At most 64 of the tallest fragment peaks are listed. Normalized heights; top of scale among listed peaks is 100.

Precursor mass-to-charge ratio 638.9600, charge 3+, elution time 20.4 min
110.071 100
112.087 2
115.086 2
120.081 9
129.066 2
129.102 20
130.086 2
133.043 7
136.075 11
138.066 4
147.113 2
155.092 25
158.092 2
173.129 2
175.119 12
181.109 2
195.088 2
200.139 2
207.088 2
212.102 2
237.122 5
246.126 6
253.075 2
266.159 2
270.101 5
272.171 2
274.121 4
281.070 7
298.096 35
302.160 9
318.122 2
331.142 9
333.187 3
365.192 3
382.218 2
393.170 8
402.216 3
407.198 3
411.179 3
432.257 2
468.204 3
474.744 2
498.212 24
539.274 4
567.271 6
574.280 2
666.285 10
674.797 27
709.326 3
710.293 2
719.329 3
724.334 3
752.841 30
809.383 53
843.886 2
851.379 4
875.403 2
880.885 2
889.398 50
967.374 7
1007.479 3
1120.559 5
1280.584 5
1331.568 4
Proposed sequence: HC[+57.0215]LGVPGARPC[+57.0215]PDYC[+57.0215]R (prob. 0.90)
PTMs: carbamidomethylation on C2, carbamidomethylation on C11 and carbamidomethylation on C15
Calculated monoisotopic mass: 1913.8447 Da
Precursor mass error: +7.0 ppm
Backbone bonds with an ion: 9 of 15
Protein match: Glypican-1 (GPC1, P35052)
Residues whose order the peaks leave open: P6-R9, P10-C11, P12-D13, Y14-C15
Marked peaks: 110.071 (imm H) | 112.087 (imm R-17) | 129.066 (int. GA) | 133.043 (imm C(cam)) | 136.075 (imm Y) | 158.092 (y1-17) | 175.119 (y1) | 246.126 (int. C[+57.0215]L-28) | 270.101 (a2) | 274.121 (int. C[+57.0215]L) | 298.096 (b2) | 318.122 (y2-17) | 331.142 (int. C[+57.0215]LG) | 382.218 (int. PGAR) | 393.170 (b3-18) | 411.179 (b3) | 468.204 (b4) | 474.744 (b9^2) | 498.212 (y3) | 539.274 (a5) | 567.271 (b5) | 666.285 (y11-17^2) | 674.797 (y11^2) | 709.326 (b13^2) | 710.293 (y5) | 724.334 (y12^2) | 752.841 (y13^2) | 809.383 (y14^2) | 880.885 (y15-17^2) | 889.398 (y15^2) | 967.374 (y7) | 1331.568 (y11-17)

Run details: Taxonomy: Homo sapiens. Experimental condition: material: urine; clinical group: healthy; extract: protein fraction (ultrafiltration retentate, digested); fraction: fraction 7-9; method: LC-MS/MS, Q Exactive. Fragmentation: HCD.